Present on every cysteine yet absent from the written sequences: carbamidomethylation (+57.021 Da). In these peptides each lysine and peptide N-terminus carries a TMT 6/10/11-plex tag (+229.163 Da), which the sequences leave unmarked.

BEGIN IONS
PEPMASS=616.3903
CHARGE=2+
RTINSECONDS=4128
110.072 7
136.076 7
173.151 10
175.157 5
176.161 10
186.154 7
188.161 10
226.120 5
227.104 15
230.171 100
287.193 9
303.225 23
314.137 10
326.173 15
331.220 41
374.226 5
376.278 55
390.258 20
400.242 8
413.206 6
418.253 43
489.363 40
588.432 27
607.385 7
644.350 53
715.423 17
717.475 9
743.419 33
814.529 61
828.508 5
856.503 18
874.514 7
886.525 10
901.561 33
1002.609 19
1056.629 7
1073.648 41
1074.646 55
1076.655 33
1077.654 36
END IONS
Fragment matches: 227.104 (internal PE) | 230.171 (intact tag) | 303.225 (a1) | 314.137 (internal SPE) | 326.173 (internal PEV) | 331.220 (b1) | 376.278 (y1) | 390.258 (a2) | 400.242 (b2-H2O) | 413.206 (internal SPEV) | 418.253 (b2) | 489.363 (y2) | 588.432 (y3) | 607.385 (prec-H2O 2+) | 644.350 (b4) | 715.423 (a5) | 717.475 (y4) | 743.419 (b5) | 814.529 (y5) | 828.508 (a6) | 856.503 (b6) | 901.561 (y6)
Top hit: TSPEVLK (confidence 0.99)
Chemical formula: C50[13C]8H100N10[15N]2O16; Monoisotopic mass: 1230.7589 Da; Precursor error: +5.8 ppm; Bond coverage: 6 of 6; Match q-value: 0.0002

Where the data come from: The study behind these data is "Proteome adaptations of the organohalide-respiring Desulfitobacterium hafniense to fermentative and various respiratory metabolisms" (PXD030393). organism=Desulfitobacterium hafniense DCB-2. Recorded for this sample: strain: DCB-2; material: cells; extract: OFF-Gel peptide fraction; fraction: 07. Proteins were proteolysed with trypsin. Instrument used: Orbitrap Fusion Lumos. Fragmentation used: HCD.